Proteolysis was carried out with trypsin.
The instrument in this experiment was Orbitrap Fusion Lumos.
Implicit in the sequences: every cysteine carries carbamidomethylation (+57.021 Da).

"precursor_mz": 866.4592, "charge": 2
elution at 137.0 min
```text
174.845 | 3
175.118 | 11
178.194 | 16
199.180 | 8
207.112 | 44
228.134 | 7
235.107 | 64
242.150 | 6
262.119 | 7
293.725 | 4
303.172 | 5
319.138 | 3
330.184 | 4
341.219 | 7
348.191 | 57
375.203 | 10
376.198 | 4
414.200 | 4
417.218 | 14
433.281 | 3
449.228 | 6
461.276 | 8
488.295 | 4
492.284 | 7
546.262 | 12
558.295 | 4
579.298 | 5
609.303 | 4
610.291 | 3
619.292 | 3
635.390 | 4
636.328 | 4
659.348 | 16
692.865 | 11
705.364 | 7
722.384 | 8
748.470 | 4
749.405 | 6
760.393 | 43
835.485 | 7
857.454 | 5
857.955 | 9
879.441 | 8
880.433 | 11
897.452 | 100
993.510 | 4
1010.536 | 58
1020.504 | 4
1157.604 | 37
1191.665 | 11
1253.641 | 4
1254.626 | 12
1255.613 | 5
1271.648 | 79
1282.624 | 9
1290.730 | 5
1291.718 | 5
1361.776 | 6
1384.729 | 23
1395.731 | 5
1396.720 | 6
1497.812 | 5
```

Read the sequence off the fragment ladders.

A neutral mass of 1730.904 Da follows from the precursor at m/z 866.4592 with charge 2+.

With water plus a proton (19.018) as the starting point, the y ladder from the C-terminus reads:
y1 175.118: +156.100 = R
y3 417.218: +242.100 = maybe N + Q; order not shown
y4 546.262: +129.044 = E
y5 659.348: +113.086 = L/I
y6 760.393: +101.045 = T
y7 897.452: +137.059 = H
y8 1010.536: +113.084 = L/I
y9 1157.604: +147.068 = F
y10 1271.648: +114.044 = N
y11 1384.729: +113.081 = L/I
y12 1497.812: +113.083 = L/I
From: last y ion; to: whole peptide (MH+); difference: 234.10 = maybe A + Y, or F + S, or H + P; order not shown

b ions in order from the N-terminus, measured from a proton (1.007):
b2 235.107: +234.100 = maybe A + Y, or F + S, or H + P; order not shown
b3 348.191: +113.084 = L/I
b4 461.276: +113.085 = L/I
b6 722.384: +261.108 = maybe F + N; order not shown

So far the sequence reads [gap 234.100]LLNFLHTLE[gap 242.100]R, with masses in place of the unread parts. Leu and Ile weigh the same, so both are written L.

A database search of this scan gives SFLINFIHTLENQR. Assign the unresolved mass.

234.100 Da is SF, whose residues add up to 234.100.
242.100 Da is NQ, whose residues add up to 242.102.
The peptide's calculated mass is 1730.910 Da.

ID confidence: firm
Fragment ions: y1 175.118, a2 207.112, IN internal 228.134, b2 235.107, NF internal 262.119, b3-H2O 330.184, LIN internal 341.219, b3 348.191, INF internal 375.203, y3 417.218, a4 433.281, y7^2+ 449.228, b4 461.276, y4 546.262, b5-NH3 558.295, y9^2+ 579.298, y10^2+ 636.328, y5 659.348, y11^2+ 692.865, b6-NH3 705.364, b6 722.384, y12^2+ 749.405, y6 760.393, precursor-H2O^2+ 857.454, precursor-NH3^2+ 857.955, y7-H2O 879.441, y7-NH3 880.433, y7 897.452, y8-NH3 993.510, y8 1010.536, y9 1157.604, y10-H2O 1253.641, y10-NH3 1254.626, y10 1271.648, y11 1384.729, y12 1497.812